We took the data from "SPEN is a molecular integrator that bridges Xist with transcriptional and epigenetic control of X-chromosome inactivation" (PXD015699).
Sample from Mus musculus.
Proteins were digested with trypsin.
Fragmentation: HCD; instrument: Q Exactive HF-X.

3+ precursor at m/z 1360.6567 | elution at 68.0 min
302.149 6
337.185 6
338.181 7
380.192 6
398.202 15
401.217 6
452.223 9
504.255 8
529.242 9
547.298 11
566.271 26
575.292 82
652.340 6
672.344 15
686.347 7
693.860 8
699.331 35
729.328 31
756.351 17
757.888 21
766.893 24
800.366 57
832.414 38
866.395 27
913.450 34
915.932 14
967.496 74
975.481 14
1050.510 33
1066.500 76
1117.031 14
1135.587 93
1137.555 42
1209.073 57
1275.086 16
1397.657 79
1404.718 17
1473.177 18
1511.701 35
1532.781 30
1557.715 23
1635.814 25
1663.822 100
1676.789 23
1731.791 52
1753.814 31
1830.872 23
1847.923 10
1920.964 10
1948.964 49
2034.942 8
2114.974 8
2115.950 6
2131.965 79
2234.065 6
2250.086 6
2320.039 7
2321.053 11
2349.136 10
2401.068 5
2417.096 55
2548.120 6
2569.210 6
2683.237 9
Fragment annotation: 302.149 = PGF internal | 337.185 = PAPA internal | 338.181 = y2+ | 398.202 = PATQ internal | 401.217 = PGFV internal | 452.223 = y3+ | 504.255 = b4+ | 529.242 = PATQM internal | 547.298 = a5+ | 566.271 = y4+ | 575.292 = b5+ | 652.340 = b13++ | 672.344 = b6+ | 693.860 = b14-H2O++ | 699.331 = y11++ | 729.328 = y5+ | 756.351 = y12++ | 757.888 = b15-H2O++ | 766.893 = b15++ | 800.366 = y6+ | 832.414 = b16++ | 866.395 = y14++ | 913.450 = y7+ | 915.932 = y15++ | 967.496 = b9+ | 1050.510 = y8+ | 1066.500 = y18++ | 1117.031 = y19++ | 1135.587 = b11+ | 1209.073 = y21++ | 1397.657 = y11+ | 1404.718 = b14+ | 1473.177 = y26++ | 1511.701 = y12+ | 1532.781 = b15+ | 1663.822 = b16+ | 1731.791 = y14+ | 1847.923 = b18+ | 1920.964 = a19+ | 1948.964 = b19+ | 2034.942 = y17+ | 2114.974 = y18-NH3+ | 2250.086 = b22+
Plausible peptides:
* RPSYAPPPTPAPATQMPSTPGFVGYNPYSHLAYNNYR, almost certain, 99%
Modified residues: none; Formula: C187H267N49O53S; Mass error: +1.4 ppm; Matched intensity: 76%; Bonds covered: 23 of 36; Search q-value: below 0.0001; From protein: SWI/SNF-related matrix-associated actin-dependent regulator of chromatin subfamily E member 1 (Smarce1, O54941); Taxon: Mus musculus; Order taken from the database: R1-Y4, P7-T9, P10-A11, P12-A13, P17-S18, G21-F22, G24-Y25, P27-S29, Y36-R37